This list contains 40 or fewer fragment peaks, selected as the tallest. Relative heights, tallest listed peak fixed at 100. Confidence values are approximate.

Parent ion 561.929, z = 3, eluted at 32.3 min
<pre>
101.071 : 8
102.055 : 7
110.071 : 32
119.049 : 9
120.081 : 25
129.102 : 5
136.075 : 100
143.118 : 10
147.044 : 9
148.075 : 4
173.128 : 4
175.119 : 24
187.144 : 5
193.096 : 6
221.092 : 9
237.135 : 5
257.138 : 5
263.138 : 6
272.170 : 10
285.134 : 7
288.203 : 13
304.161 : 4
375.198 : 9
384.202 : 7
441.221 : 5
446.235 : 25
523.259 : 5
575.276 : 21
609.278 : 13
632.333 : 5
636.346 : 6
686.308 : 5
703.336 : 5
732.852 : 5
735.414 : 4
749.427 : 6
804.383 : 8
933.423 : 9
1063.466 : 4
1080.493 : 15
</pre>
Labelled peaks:
- 175.12: y1
- 304.16: y2
- 375.20: y3
- 446.24: y4
- 575.28: y5
- 703.34: y6
- 804.38: y7
- 933.42: y8
- 1080.49: y9
- 609.28: y10²⁺
- 221.09: b2
- 686.31: y6-NH3
- 1063.47: y9-NH3
- 193.10: a2
- 237.14: internal VH
- 257.14: internal HF-CO
- 285.13: internal HF
- 384.20: internal FVH
- 441.22: internal GFVH
- 101.07: imm(Q)
- 102.06: imm(E)
- 110.07: imm(H)
- 120.08: imm(F)
- 136.08: imm(Y)
Interpretation: YGFVHFETQEAAER
Chance of being right: 99%
Modifications: none | Elemental formula: C76H106N20O24 | Calculated mass: 1682.7689 Da | Intensity explained: 77% | Source protein: Polyadenylate-binding protein 1 (PABPC1, P11940) | Taxon: Homo sapiens | Neutral mass: 1682.765 Da

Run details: The sample comes from Homo sapiens. Conditions of this sample: run type: fraction series; strain: MHCC97H; material: cells; health: hepatocellular carcinoma; method: Q Exactive, data-dependent LC-MS/MS. Ions fragmented via HCD.